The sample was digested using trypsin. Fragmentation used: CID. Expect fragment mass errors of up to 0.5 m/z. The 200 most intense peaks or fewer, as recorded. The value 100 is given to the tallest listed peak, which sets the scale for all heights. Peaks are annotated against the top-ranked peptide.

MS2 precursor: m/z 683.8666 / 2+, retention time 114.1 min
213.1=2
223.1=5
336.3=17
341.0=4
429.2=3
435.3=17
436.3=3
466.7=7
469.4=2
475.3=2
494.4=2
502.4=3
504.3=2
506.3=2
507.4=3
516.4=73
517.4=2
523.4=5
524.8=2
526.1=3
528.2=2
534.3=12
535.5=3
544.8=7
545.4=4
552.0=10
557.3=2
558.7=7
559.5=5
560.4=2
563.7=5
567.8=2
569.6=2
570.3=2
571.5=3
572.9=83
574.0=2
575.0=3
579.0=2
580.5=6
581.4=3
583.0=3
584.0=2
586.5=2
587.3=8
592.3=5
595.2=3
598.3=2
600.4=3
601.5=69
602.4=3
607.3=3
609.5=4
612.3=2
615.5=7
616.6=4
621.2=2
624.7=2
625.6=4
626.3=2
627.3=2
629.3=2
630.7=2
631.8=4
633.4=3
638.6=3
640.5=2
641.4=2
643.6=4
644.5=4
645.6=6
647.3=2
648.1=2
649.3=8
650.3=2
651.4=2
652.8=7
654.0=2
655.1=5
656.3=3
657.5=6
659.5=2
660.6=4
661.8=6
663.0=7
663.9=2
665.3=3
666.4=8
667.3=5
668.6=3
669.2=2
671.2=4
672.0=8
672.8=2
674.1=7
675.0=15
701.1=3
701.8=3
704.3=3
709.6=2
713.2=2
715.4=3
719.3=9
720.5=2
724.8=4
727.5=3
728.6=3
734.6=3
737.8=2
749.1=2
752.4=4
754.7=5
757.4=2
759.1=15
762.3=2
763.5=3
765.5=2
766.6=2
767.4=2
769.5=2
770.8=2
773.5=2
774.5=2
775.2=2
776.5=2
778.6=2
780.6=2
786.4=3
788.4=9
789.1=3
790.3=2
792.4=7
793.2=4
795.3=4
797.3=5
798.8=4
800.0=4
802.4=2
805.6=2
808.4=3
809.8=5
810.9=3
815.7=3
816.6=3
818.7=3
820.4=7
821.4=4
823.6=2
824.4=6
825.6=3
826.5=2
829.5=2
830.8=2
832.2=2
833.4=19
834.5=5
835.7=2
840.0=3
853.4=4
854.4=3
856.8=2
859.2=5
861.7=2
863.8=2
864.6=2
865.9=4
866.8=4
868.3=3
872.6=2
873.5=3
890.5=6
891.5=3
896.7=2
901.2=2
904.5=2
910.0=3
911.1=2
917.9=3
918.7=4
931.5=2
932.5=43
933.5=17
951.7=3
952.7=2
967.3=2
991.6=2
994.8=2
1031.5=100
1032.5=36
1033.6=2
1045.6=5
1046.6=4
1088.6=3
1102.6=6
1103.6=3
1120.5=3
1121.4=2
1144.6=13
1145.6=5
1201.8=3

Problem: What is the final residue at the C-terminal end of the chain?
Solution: F (phenylalanine).

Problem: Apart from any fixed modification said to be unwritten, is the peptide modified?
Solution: No, none.

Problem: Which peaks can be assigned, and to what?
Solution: 223.1 [y2 +GF]; 336.3 [y3 +I]; 435.3 [y4 +V]; 534.3 [y5 +V]; 633.4 [y6 +V]; 991.6 [y9 +KDD]; 504.3 [b4]; 833.4 [b7 +DDV]; 932.5 [b8 +V]; 1031.5 [b9 +V]; 1144.6 [b10 +I]; 572.9 [b10++]; 1102.6 [y10-H2O]; 552.0 [y10-H2O++]; 516.4 [b9++ or y5-H2O]; 601.5 [b11++ or y11-H2O++]; 675.0 [prec-H2O++]; 436.3 [y4 iso1]; 535.5 [y5 iso1]; 834.5 [b7 iso1]; 933.5 [b8 iso1]; 1032.5 [b9 iso1]; 1145.6 [b10 iso1]

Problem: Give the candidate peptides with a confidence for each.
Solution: FVEKDDVVVIGF (confident, 99%)

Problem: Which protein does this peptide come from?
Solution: Protein disulfide-isomerase (CGI_10026048, K1Q6X5), residues 144 to 155 (other genes whose proteins hold it: 5).

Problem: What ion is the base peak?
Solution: m/z 1031.5 is b9: the first 9 residues (FVEKDDVVV), charge 1+.

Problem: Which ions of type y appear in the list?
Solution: y2, y3, y4, y5, y6 and y9.

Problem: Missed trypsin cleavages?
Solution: 1 found, after K4.